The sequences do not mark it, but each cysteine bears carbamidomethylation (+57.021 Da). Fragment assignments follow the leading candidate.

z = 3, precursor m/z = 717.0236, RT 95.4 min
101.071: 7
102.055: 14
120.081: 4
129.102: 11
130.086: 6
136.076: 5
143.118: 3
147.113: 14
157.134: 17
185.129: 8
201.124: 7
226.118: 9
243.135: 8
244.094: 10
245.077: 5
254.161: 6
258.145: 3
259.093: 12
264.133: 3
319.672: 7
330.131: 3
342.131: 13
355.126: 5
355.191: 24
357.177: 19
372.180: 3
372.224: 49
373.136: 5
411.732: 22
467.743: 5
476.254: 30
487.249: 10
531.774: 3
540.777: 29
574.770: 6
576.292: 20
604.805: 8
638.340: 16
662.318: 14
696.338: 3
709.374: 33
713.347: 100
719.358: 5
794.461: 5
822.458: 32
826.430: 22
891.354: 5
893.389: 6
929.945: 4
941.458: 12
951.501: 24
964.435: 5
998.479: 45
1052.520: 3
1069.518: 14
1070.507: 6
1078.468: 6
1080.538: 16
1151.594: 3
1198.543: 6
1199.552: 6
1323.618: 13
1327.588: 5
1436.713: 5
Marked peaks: {"y6": 713.347, "y3": 372.224, "y9": 998.479, "b7": 709.374, "b8": 822.458, "b9(2+)": 476.254, "b10(2+)": 540.777, "b9": 951.501, "b7(2+)": 355.191, "b8(2+)": 411.732, "y7": 826.430, "b11(2+)": 576.292, "y6(2+)": 357.177, "internal AL-CO": 157.134, "b10": 1080.538, "b6": 638.340, "y10": 1069.518, "y1": 147.113, "imm E": 102.055, "b13(2+)": 662.318, "internal PED": 342.131, "b13": 1323.618, "internal EE": 259.093, "y8": 941.458, "y1-H2O": 129.102, "y4": 487.249, "internal AGD": 244.094, "internal PQ": 226.118, "internal AL": 185.129, "internal LE": 243.135, "b12(2+)": 604.805, "b6(2+)": 319.672, "imm Q": 101.071, "y1-NH3": 130.086, "b2": 254.161, "b9-NH3(2+)": 467.743, "a8": 794.461, "internal EAGD": 373.136, "internal ED": 245.077, "b14": 1436.713, "b10-H2O(2+)": 531.774, "internal EEA": 330.131, "y2-NH3": 258.145}
Proposed peptides:
1) RPGQAQALEEAGDLPEDPQK (98%)
PTMs: none
Precursor error: +2.0 ppm
Bond coverage: 13 of 19
Species: Homo sapiens

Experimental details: Sample: Homo sapiens. Proteins were subjected to digestion with trypsin. Which fragmentation method? HCD.